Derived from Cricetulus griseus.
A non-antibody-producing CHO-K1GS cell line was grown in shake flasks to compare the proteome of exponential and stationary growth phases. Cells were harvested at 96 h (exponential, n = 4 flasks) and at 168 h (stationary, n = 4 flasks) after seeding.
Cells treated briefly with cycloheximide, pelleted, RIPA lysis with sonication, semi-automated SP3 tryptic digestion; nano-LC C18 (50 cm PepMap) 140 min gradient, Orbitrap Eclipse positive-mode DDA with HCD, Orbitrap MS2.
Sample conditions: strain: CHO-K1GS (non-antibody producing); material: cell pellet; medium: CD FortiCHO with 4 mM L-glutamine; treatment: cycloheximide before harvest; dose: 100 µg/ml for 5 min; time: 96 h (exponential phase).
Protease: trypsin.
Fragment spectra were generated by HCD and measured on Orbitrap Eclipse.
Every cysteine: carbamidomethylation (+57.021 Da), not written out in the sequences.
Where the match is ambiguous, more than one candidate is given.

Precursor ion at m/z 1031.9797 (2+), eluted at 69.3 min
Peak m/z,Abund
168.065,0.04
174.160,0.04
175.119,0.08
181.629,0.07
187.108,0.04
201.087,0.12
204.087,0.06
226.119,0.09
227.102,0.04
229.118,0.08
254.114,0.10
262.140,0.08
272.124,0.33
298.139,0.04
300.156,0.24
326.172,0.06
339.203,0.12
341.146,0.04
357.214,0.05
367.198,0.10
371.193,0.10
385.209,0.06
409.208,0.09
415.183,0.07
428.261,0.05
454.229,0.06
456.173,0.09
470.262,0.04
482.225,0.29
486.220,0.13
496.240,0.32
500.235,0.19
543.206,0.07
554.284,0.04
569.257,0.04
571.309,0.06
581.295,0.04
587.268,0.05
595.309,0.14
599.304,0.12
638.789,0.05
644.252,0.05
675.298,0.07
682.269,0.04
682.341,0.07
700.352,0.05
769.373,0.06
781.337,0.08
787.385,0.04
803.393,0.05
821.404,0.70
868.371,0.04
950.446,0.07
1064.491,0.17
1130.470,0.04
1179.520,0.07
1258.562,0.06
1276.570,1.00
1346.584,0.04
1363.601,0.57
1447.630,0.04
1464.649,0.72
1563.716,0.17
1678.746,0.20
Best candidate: EAALDVTSPDNEPEVSFDK
Assignment confidence: 99%
Elemental formula: C88H135N21O36
Precursor error: +3.4 ppm
Explained intensity: 84%
Bonds covered: 15 of 18
Source protein: Complex I intermediate-associated protein 30, mitochondrial (Ndufaf1, G3H103)
Observed mass: 2061.945 Da
Residues whose order the peaks leave open: E1-A2, P13-E14, D18-K19
Identified fragments: {"int(VS)": 187.108, "b2": 201.087, "int(EP)": 227.102, "int(LD)": 229.118, "b3-H2O": 254.114, "y2": 262.140, "b3": 272.124, "int(ALD)": 300.156, "int(PEV)": 326.172, "int(NEP)": 341.146, "a4": 357.214, "b4-H2O": 367.198, "int(AALD)": 371.193, "b4": 385.209, "y3": 409.208, "int(PDNE)": 456.173, "b5-H2O": 482.225, "y4": 496.240, "b5": 500.235, "a6": 571.309, "b6-H2O": 581.295, "y5": 595.309, "b6": 599.304, "y11^2": 638.789, "int(PEVSFD)": 675.298, "int(PDNEPE)": 682.269, "b7-H2O": 682.341, "b7": 700.352, "b8-H2O": 769.373, "b8": 787.385, "y7-H2O": 803.393, "y7": 821.404, "y8": 950.446, "y9": 1064.491, "y10": 1179.520, "y11-H2O": 1258.562, "y11": 1276.570, "y12-NH3": 1346.584, "y12": 1363.601, "y13-NH3": 1447.630, "y13": 1464.649, "y14": 1563.716, "y15": 1678.746}